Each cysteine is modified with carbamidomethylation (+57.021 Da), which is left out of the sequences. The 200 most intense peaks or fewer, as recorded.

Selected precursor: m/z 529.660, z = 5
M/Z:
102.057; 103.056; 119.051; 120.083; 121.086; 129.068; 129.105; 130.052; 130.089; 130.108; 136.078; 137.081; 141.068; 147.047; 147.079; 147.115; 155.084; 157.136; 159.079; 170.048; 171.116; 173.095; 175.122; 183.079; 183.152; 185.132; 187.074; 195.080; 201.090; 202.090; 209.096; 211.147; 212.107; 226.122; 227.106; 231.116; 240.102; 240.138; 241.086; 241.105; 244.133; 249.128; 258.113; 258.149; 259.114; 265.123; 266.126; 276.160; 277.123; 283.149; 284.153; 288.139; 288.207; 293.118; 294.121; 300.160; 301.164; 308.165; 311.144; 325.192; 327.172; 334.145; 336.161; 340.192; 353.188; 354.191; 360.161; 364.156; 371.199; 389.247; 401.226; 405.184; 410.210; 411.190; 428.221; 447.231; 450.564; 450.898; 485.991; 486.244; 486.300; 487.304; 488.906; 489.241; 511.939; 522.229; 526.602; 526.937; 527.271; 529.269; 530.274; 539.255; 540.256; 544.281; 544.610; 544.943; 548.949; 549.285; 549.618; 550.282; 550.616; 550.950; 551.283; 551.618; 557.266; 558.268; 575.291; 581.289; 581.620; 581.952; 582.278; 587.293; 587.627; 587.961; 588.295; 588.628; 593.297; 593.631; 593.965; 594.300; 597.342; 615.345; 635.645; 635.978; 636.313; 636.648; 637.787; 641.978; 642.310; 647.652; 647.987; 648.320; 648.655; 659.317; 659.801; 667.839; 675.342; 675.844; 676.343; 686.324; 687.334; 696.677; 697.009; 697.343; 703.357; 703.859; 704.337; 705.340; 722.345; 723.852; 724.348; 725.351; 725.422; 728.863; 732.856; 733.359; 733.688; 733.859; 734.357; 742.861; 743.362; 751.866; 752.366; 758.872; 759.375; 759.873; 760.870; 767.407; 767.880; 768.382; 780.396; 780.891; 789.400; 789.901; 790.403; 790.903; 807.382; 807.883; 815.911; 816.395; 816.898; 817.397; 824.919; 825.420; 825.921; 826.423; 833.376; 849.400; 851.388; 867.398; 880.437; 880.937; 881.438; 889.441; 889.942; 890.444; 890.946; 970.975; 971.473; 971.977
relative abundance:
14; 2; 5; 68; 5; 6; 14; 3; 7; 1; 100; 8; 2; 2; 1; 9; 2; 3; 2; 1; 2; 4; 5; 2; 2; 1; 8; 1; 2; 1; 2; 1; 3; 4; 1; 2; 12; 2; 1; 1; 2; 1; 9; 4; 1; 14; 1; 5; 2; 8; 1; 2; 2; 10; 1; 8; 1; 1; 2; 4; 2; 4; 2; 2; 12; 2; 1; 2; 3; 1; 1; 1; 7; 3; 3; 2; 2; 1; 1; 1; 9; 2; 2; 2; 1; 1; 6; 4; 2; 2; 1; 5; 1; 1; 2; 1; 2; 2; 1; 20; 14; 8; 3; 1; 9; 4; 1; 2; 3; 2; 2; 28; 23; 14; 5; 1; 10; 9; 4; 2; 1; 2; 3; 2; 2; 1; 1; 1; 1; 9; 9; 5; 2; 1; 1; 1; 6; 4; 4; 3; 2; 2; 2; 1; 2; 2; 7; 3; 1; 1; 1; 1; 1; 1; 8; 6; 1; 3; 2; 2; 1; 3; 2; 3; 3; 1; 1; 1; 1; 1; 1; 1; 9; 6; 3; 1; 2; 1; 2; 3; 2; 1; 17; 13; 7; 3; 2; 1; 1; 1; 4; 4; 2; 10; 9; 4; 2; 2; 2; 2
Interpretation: EQLGEFYEALDCLRIPKSDVVY
Confidence: 90%
Modified residues: only the fixed ones
Chemical formula: C119H182N28O38S
Monoisotopic mass: 2643.2891 Da
Residues whose order the peaks leave open: E1-Q2, E8-Y22
Peak identities: b2 = 258.113, b3 = 371.199, b4 = 428.221, b5 = 557.266, b6 = 704.337, b7 = 867.398, b2-H2O = 240.102, b2-NH3 = 241.086, b3-H2O = 353.188, b4-H2O = 410.210, b4-NH3 = 411.190, b5-H2O = 539.255, b6-H2O = 686.324, a1 = 102.057, a5 = 529.269, a6 = 676.343, AL-CO internal = 157.136, GE-CO internal = 159.079, LG internal = 171.116, EA-CO internal = 173.095, EA-H2O internal = 183.079, IP-CO internal = 183.152, AL internal = 185.132, GE internal = 187.074, EA internal = 201.090, IP internal = 211.147, EF-CO internal = 249.128, EF-H2O internal = 259.114, YE-CO internal = 265.123, EF internal = 277.123, FY-CO internal = 283.149, YE internal = 293.118, LGE internal = 300.160, FY internal = 311.144, GEF internal = 334.145, YEA internal = 364.156, LGEF internal = 447.231, immonium F = 120.083, immonium Y = 136.078, immonium F isotope = 121.086, immonium Y isotope = 137.081, b2-H2O isotope = 241.105, YE-CO internal isotope = 266.126, FY-CO internal isotope = 284.153, YE internal isotope = 294.121, LGE internal isotope = 301.164, b3-H2O isotope = 354.191, a5 isotope = 530.274, b5-H2O isotope = 540.256, b5 isotope = 558.268, b6-H2O isotope = 687.334, b6 isotope = 705.340

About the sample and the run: Species of origin: Homo sapiens. Sample details: material: blood plasma; clinical group: obesity; extract: undepleted plasma digest. The experiment used HCD for fragmentation.